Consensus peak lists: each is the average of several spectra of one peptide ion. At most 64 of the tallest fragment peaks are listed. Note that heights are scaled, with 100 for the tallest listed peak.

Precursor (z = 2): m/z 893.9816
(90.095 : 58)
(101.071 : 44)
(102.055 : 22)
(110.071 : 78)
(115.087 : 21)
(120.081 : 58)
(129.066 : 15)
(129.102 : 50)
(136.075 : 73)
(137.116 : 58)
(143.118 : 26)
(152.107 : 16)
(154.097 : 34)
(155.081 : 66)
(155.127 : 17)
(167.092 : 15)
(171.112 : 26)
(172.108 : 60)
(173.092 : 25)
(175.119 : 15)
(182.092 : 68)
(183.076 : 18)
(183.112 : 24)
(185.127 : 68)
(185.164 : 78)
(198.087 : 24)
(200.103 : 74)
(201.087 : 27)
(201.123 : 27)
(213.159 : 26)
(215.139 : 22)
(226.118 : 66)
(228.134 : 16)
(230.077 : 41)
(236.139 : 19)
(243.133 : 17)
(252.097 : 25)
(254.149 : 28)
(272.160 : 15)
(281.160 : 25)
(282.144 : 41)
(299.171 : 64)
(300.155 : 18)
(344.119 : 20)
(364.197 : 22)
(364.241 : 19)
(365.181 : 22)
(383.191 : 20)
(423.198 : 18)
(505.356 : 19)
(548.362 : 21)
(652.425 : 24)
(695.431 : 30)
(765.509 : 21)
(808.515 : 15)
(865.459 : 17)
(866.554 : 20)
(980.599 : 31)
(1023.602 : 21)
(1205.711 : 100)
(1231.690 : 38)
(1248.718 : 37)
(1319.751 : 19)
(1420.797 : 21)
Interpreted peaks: 200.103 b2; 299.171 b3; 182.092 b2-H2O; 183.076 b2-NH3; 281.160 b3-H2O; 282.144 b3-NH3; 383.191 b4-NH3; 101.071 a1; 172.108 a2; 254.149 AVT-H2O internal; 272.160 AVT internal; 120.081 imm(F)
Proposed sequence: QAVTNPQNTLFAIK(+43.01)R(+43.01)
Confidence: toss-up, 60%

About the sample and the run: The sample was sourced from Escherichia coli. Fragmentation method: HCD.